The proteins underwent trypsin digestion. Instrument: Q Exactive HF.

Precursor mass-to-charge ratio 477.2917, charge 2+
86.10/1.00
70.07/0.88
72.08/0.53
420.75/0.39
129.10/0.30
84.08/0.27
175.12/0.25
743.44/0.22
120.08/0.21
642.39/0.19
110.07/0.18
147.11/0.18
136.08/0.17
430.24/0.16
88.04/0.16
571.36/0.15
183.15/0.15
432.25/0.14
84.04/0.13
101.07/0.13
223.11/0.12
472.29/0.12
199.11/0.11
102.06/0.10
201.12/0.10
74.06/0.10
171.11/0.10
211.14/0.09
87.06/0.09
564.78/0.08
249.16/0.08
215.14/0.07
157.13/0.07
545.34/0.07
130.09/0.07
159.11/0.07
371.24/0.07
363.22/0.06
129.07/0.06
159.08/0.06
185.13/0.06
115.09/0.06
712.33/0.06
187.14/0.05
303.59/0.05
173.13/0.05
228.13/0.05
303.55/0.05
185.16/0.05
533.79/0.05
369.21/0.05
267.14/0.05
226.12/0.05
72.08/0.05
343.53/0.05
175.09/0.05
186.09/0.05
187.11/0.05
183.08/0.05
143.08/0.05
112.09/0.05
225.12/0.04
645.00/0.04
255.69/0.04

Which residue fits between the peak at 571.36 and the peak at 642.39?
Peak-to-peak difference 71.03; matches alanine (A), residue mass 71.04.

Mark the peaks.
imm P 70.07; imm V 72.08; imm T 74.06; imm L/I 86.10; imm R-NH3 112.09; internal AV 171.11; internal VT-CO 173.13; y1 175.12; a2 183.15; internal PT 199.11; internal VT 201.12; b2 211.14; y4-NH3(2+) 228.13; y7-H2O(2+) 363.22; internal PTAV 369.21; y3 371.24; y8(2+) 420.75; y4 472.29; y5 571.36; y6 642.39; y7 743.44

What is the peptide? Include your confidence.
LPTAVTPVR - almost certain